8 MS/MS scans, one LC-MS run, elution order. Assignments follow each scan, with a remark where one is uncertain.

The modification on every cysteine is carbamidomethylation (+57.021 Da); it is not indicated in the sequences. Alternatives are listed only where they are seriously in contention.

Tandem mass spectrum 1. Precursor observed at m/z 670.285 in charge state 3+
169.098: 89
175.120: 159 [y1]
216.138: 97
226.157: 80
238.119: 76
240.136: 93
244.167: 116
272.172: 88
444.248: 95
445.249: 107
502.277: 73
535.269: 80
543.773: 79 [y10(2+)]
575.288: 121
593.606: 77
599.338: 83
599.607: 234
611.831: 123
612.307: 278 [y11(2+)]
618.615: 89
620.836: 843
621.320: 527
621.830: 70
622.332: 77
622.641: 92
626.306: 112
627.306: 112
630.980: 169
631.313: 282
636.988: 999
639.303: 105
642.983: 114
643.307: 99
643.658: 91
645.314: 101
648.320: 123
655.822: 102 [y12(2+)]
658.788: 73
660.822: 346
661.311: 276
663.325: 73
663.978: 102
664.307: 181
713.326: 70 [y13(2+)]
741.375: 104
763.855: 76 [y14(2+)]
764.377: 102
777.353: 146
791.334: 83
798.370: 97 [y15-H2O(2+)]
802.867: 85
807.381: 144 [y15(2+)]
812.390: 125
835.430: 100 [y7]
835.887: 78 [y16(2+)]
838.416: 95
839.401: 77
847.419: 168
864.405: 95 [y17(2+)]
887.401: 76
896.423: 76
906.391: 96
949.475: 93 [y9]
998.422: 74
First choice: GGS[Phospho]GGSTDSHHGGASYIPER (more likely than not, 80%); or GGSGGS[Phospho]TDSHHGGASYIPER (less likely, 10%)
Localization is not certain.

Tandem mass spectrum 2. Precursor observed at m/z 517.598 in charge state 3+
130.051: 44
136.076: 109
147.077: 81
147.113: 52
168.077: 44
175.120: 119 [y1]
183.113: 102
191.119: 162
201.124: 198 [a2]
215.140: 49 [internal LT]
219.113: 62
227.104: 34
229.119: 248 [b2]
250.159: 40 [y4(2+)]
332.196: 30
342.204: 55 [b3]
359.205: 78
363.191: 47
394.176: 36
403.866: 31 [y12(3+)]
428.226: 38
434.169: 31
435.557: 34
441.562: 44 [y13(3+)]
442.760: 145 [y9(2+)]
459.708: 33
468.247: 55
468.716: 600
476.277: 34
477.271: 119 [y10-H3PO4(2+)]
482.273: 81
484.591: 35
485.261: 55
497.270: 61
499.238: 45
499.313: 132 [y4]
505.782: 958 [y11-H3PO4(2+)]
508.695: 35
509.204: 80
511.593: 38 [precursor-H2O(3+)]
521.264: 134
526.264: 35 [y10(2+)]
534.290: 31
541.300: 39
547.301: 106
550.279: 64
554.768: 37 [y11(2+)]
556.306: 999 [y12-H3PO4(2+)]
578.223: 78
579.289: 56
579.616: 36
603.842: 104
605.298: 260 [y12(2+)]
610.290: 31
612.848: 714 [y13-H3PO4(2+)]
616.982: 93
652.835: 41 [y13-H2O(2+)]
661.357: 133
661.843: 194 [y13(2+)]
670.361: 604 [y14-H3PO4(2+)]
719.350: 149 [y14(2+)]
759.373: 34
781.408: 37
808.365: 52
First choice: LDLTGS[Phospho]GGTAVPARR (almost certain, 99%)

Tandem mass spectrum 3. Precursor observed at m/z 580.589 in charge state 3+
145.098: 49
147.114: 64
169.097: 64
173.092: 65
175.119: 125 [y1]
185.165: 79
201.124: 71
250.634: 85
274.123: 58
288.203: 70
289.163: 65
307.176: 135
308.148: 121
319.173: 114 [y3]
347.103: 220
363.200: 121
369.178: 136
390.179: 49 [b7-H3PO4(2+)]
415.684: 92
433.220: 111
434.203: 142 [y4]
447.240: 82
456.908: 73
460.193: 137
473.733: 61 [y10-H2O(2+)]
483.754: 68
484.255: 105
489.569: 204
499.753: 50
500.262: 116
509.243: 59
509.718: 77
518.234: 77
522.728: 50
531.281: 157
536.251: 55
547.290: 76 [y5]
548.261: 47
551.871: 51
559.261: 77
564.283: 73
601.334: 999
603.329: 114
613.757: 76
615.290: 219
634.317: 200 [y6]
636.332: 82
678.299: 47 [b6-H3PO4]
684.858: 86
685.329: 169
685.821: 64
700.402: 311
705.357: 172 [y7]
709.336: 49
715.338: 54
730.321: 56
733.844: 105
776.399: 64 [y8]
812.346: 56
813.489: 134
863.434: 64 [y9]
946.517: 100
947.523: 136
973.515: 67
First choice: S[Phospho]RTAS[Phospho]LTSAASIDGSR (about even, 50%); or S[Phospho]RT[Phospho]ASLTSAASIDGSR (less likely, 15%); or SRT[Phospho]AS[Phospho]LTSAASIDGSR (less likely, 10%); or S[Phospho]RTASLT[Phospho]SAASIDGSR (less likely, 5%)
Localization is not certain.

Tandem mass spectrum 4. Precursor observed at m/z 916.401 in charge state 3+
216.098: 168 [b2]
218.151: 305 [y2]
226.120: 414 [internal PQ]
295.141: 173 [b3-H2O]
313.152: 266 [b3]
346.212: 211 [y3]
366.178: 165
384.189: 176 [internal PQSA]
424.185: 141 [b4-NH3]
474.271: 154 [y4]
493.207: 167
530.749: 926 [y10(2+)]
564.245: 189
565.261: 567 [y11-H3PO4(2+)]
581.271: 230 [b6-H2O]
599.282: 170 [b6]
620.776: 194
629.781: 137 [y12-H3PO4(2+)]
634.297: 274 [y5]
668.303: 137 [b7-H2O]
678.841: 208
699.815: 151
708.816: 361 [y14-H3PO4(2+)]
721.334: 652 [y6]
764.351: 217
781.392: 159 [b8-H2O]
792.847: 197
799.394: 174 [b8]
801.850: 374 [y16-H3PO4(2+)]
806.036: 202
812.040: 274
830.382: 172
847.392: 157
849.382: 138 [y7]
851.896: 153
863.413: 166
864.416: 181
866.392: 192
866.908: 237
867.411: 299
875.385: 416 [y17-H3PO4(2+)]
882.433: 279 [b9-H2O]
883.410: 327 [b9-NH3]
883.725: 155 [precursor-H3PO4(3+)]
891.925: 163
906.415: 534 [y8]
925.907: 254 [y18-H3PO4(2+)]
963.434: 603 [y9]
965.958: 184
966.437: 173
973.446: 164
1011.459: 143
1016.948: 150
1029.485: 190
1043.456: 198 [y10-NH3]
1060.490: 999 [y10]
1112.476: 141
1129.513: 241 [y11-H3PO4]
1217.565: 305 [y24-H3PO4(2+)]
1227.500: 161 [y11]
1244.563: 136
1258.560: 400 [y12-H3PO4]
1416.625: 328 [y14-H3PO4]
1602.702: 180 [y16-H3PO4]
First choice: QSPQSASLTFGEGTES[Phospho]PGGQSCQQAK (almost certain, 99%)

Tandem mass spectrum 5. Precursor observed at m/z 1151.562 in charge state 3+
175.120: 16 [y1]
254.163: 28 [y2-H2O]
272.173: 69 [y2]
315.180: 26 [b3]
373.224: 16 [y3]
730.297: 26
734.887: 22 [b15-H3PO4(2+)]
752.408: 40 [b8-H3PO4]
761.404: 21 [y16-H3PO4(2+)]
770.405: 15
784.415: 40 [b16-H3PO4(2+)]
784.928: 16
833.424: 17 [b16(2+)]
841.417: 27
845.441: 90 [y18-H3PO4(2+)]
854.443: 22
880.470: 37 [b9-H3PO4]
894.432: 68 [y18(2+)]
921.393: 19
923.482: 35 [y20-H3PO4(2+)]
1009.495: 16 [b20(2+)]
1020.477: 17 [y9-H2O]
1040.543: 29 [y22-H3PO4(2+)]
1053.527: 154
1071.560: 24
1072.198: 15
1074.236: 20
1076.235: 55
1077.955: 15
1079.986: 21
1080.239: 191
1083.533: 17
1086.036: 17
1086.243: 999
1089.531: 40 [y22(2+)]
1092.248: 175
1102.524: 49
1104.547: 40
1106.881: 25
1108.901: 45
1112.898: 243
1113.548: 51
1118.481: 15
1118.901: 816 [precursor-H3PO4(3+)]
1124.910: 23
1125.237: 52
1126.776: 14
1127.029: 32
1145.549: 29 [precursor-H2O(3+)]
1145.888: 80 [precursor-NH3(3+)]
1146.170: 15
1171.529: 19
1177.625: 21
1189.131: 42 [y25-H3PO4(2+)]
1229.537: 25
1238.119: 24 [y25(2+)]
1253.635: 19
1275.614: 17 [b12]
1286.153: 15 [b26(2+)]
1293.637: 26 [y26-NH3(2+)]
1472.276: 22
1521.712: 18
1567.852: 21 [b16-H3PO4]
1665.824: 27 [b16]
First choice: ASRPLS[Phospho]ASQPSLPHGVPAPSPAASARPAS[Phospho]SSTPR (less likely, 15%); or ASRPLS[Phospho]ASQPSLPHGVPAPSPAASARPASS[Phospho]STPR (less likely, 15%); or ASRPLS[Phospho]ASQPSLPHGVPAPSPAASARPASSS[Phospho]TPR (less likely, 10%); or ASRPLSAS[Phospho]QPSLPHGVPAPSPAASARPAS[Phospho]SSTPR (less likely, 10%)
Localization is not certain.

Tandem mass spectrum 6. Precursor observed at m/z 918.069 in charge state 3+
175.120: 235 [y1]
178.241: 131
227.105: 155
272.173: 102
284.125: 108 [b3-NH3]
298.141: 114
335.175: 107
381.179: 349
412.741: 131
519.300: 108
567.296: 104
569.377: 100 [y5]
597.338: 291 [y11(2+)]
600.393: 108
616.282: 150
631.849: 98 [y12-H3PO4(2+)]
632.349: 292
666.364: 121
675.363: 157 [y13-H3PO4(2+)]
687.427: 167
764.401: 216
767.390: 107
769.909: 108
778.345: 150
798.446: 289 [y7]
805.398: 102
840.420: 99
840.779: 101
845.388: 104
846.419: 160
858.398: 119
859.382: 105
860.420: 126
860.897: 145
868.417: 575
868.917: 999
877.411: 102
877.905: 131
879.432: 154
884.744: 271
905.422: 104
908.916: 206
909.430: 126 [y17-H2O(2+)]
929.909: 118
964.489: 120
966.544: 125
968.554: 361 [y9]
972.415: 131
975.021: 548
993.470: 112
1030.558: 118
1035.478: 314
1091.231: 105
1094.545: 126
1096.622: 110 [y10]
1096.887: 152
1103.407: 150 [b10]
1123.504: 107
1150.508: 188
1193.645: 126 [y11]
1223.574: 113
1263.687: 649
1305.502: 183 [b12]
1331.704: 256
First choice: TQAQHSS[Phospho]PGEMASS[Phospho]PQGLDNPALLR (about even, 40%); or T[Phospho]QAQHSSPGEMASS[Phospho]PQGLDNPALLR (less likely, 30%); or TQAQHS[Phospho]SPGEMASS[Phospho]PQGLDNPALLR (less likely, 15%)
Localization is not certain.

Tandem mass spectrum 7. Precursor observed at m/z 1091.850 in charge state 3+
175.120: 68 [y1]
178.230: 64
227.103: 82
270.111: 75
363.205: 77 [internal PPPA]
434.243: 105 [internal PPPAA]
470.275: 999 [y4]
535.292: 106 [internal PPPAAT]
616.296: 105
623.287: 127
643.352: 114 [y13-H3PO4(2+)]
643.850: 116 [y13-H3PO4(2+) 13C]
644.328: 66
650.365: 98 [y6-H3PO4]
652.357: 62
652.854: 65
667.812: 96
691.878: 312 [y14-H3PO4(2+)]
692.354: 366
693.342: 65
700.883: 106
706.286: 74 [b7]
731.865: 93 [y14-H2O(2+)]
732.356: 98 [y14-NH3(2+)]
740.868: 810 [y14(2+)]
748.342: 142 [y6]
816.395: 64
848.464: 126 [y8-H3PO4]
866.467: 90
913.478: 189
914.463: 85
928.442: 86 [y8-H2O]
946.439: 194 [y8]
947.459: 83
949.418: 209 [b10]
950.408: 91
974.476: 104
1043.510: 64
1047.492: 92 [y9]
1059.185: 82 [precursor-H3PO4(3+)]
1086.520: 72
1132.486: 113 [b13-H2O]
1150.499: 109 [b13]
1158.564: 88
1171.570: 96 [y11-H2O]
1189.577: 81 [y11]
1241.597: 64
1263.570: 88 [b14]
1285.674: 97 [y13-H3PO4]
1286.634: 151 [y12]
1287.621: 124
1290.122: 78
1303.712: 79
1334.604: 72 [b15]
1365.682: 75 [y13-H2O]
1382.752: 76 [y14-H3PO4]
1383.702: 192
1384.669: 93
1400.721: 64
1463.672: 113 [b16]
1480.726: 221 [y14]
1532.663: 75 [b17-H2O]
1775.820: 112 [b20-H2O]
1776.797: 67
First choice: SPGAFDMSGVGGSLAESVGSPPPAATPTPT[Phospho]PPTR (highly likely, 90%)

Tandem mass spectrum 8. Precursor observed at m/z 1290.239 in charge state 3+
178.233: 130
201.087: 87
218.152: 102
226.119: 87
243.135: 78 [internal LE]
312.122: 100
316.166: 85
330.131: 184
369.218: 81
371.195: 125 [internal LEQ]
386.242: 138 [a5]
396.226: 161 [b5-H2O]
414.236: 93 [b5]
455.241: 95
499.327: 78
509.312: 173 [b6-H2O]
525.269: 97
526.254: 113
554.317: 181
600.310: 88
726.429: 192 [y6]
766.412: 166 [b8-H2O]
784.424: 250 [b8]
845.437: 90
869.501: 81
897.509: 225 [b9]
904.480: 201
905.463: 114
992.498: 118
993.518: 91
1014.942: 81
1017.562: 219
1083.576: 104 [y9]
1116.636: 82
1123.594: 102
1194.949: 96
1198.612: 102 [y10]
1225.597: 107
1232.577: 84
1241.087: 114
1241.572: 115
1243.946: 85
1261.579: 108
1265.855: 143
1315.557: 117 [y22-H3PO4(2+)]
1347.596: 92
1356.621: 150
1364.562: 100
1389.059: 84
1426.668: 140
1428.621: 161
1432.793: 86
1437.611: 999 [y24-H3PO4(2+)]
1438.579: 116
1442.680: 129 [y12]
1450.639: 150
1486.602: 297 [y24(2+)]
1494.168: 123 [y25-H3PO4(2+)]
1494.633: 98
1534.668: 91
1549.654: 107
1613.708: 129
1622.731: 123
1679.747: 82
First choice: LGGSVLEQIPFLQNCEDEDS[Phospho]DEDDELDSVQHKK (highly likely, 90%)

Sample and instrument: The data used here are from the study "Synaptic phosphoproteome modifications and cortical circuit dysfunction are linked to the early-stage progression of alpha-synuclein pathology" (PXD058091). Organism(s): Mus musculus. Mice were injected in the cortex or striatum with mouse alpha-synuclein preformed fibrils (PFFs) or monomeric alpha-synuclein as control to model early synucleinopathy. Phosphoproteomics of sensorimotor cortex homogenates 3 months post-injection compares PFF- versus monomer-injected animals for each injection site. Conditions of this sample: strain: C57; material: sensorimotor cortex homogenate; treatment: alpha-synuclein preformed fibrils; time: 3 months post-injection; extract: phosphopeptide enrichment (PolyMAC). Digested with trypsin. Acquisition details: instrument Orbitrap Fusion Lumos, fragmentation HCD.